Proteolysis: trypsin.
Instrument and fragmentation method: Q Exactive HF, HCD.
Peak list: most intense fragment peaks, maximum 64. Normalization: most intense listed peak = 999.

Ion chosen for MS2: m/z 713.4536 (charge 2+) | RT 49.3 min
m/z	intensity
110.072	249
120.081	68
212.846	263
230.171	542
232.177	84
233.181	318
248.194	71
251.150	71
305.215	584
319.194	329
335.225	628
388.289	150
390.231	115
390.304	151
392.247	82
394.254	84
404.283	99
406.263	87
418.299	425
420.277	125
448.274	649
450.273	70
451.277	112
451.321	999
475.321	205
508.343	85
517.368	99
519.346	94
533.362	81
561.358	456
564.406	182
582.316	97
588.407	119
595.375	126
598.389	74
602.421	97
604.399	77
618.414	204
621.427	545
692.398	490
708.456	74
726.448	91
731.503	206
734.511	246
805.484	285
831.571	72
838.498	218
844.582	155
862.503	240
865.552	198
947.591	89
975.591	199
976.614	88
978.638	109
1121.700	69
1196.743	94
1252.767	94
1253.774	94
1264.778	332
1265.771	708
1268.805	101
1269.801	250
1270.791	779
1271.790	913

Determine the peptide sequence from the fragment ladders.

A neutral mass of 1424.893 Da follows from the precursor at m/z 713.4536 with charge 2+.

y fragments, read from the C-terminus, starting with one water and one proton (19.018):
y1 451.321: +432.303 = K(+304.21)
y2 564.406: +113.085 = L/I
y3 621.427: +57.021 = G
y4 734.511: +113.084 = L/I
y5 865.552: +131.041 = M
y6 978.638: +113.086 = L/I
Mass difference, last y ion to MH+: 447.26 = E(+14.02) with the terminal +304.21

For the b series, read from the N-terminus and start from a proton (1.007):
b1 448.274: +447.267 = E(+14.02) with the terminal +304.21
b2 561.358: +113.084 = L/I
b3 692.398: +131.040 = M
b4 805.484: +113.086 = L/I
b5 862.503: +57.019 = G
b6 975.591: +113.088 = L/I
Step from the last b ion to MH+ less water: 432.30 = K(+304.21)

This spectrum was matched to (+304.21)-E(+14.02)IMLGLK(+304.21), which has a computed mass of 1424.892 Da. These steps cannot tell L from I.

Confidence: 90%
Labelled peaks:
cleaved tag: 305.215
a1: 420.277
b1: 448.274
y1: 451.321
a2: 533.362
b2: 561.358
y2: 564.406
y3-NH3: 604.399
y3: 621.427
b3: 692.398
y4: 734.511
b4: 805.484
b5: 862.503
y5: 865.552
a6: 947.591
b6: 975.591
y6: 978.638